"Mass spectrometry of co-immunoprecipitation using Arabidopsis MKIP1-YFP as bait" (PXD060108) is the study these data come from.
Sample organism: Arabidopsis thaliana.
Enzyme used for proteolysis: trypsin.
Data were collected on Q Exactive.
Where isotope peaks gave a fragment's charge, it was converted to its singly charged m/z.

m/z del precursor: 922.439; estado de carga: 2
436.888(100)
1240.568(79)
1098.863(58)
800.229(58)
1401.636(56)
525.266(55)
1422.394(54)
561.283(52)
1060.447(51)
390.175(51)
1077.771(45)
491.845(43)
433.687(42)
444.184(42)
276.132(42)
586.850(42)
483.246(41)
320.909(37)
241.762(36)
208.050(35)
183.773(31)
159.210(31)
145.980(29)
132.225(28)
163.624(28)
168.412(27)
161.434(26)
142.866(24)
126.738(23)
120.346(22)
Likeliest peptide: FQNITADQATEYLSDK [low, 60%]
Precursor neutral mass: 1842.863 Da
Labelled peaks:
436.888(100) "?"
1240.568(79) "y(11)"
1098.863(58) "?"
800.229(58) "?"
1401.636(56) "?"
525.266(55) "?"
1422.394(54) "?"
561.283(52) "?"
1060.447(51) "?"
390.175(51) "b(3)"
1077.771(45) "?"
491.845(43) "?"
433.687(42) "?"
444.184(42) "?"
276.132(42) "b(2)"
586.850(42) "?"
483.246(41) "?"
320.909(37) "?"
241.762(36) "?"
208.050(35) "?"
183.773(31) "?"
159.210(31) "?"
145.980(29) "?"
132.225(28) "?"
163.624(28) "?"
168.412(27) "?"
161.434(26) "?"
142.866(24) "?"
126.738(23) "?"
120.346(22) "?"